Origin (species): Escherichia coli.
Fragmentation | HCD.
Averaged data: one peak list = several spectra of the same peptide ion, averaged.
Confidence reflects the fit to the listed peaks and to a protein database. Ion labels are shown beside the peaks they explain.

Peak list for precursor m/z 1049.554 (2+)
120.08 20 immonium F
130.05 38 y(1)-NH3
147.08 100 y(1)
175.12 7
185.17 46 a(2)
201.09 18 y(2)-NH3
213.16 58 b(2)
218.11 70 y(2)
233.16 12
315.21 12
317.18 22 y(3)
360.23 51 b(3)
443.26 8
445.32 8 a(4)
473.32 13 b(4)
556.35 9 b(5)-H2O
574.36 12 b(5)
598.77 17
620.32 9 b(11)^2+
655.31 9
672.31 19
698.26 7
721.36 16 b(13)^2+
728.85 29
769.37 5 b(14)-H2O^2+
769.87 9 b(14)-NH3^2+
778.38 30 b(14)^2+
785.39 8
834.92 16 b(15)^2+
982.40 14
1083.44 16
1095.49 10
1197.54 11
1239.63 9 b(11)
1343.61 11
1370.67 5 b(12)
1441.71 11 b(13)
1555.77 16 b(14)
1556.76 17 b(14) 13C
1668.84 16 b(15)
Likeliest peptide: VIFLTGQVEDHMANLIVAQ (99%)
PTMs: none
Molecular formula: C94H152N24O28S
Share of listed intensity explained: 77%
Cleavages seen: 12 of 18
Stretches of unproven order: V1-I2, G6-H11